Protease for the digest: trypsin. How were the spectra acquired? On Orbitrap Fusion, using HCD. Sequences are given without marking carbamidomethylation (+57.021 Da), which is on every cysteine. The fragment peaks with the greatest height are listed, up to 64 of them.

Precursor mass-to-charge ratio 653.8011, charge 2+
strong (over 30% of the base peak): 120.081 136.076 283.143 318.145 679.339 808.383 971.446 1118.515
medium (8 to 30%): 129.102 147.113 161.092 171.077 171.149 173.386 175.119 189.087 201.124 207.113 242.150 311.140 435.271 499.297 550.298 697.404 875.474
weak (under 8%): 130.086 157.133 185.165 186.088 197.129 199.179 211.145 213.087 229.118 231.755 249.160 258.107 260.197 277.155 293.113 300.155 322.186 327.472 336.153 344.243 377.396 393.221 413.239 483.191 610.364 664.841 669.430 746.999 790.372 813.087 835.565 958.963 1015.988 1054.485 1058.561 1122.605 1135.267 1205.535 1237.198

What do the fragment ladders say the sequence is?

The precursor sits at m/z 653.8011 with charge 2+, so the neutral mass is 1305.588 Da.

Start at 19.018 (water plus a proton) and follow the y series from the C-terminus:
y1 175.119: +156.101 = R
y2 322.186: +147.067 = F
y3 435.271: +113.085 = L/I
y4 550.298: +115.027 = D
y5 679.339: +129.041 = E
y6 808.383: +129.044 = E
y7 971.446: +163.063 = Y
y8 1118.515: +147.069 = F
From the final y ion to the whole peptide (MH+): 188.08 = a gap (could be G + M, or S + T, in either order)

b series | from N-terminus | start H+ (1.007):
b2 189.087: +188.080 = a gap (could be G + M, or S + T, in either order)
b3 336.153: +147.066 = F

So far the sequence reads <gap 188.080>FYEEDLFR, with masses in place of the unread parts. L = Leu or Ile.

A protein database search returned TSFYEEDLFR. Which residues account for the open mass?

- TS: calculated 188.080, observed 188.080
Calculated mass 1305.588 Da; observed 1305.588 Da.

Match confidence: 99%
Identified fragments: 120.081 is F immonium, 136.076 is Y immonium, 161.092 is a(2), 171.077 is b(2)-H2O, 175.119 is y(1), 189.087 is b(2), 201.124 is int(DL-CO), 229.118 is int(DL), 283.143 is int(FY-CO), 293.113 is int(YE), 311.140 is int(FY), 318.145 is b(3)-H2O, 322.186 is y(2), 336.153 is b(3), 435.271 is y(3), 550.298 is y(4), 679.339 is y(5), 790.372 is y(6)-H2O, 808.383 is y(6), 971.446 is y(7), 1118.515 is y(8)